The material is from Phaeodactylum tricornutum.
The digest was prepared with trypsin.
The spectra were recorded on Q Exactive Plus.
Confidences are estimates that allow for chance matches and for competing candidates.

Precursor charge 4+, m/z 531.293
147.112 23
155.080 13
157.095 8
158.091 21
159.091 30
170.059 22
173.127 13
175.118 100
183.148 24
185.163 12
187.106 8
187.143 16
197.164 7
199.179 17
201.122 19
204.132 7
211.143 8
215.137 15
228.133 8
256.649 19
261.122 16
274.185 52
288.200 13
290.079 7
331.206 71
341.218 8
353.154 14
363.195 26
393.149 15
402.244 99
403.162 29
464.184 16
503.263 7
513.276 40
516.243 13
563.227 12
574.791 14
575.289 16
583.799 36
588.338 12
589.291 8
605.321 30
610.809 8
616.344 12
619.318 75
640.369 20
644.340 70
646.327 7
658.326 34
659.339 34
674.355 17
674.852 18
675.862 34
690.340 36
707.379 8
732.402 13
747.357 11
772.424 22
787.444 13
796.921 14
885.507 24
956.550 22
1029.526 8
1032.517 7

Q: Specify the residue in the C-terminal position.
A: R (arginine).

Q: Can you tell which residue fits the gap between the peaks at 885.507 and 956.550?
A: The spacing comes out at 71.043. That corresponds to alanine (A), residue mass 71.037.

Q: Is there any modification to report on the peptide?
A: Yes; carbamidomethylation on C2.

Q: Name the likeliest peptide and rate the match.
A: KC(cam)ELILQGSHALLEQAGVR
Assignment confidence: confident, 99%
Not ruled out: none found

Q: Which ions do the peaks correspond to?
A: 157.10 [internal-GV] | 158.09 [y1-NH3] | 175.12 [y1] | 228.13 [internal-AGV] | 274.19 [y2] | 290.08 [internal-C(cam)E] | 331.21 [y3] | 353.15 [internal-GSHA] | 402.24 [y4] | 403.16 [internal-C(cam)EL] | 513.28 [y5-NH3] | 516.24 [internal-C(cam)ELI] | 574.79 [b10-H2O^2+] | 575.29 [b10-NH3^2+] | 583.80 [b10^2+] | 610.81 [b11-NH3^2+] | 616.34 [a5] | 619.32 [b11^2+] | 644.34 [b5] | 659.34 [y6] | 674.36 [y13-H2O^2+] | 674.85 [y13-NH3^2+] | 675.86 [b12^2+] | 732.40 [b13^2+] | 772.42 [y7] | 787.44 [y15-H2O^2+] | 796.92 [b14^2+] | 885.51 [y8] | 956.55 [y9] | 1029.53 [b9]

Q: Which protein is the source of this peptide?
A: Biotin carboxylase (ACC2, B7GEB5), residues 1247 to 1265.

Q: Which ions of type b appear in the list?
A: b5, b9, b10, b11, b12, b13 and b14.

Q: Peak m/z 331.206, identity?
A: That peak, m/z 331.206, is y3: the last 3 residues (GVR), charge 1+.

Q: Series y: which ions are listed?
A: y1, y2, y3, y4, y6, y7, y8 and y9.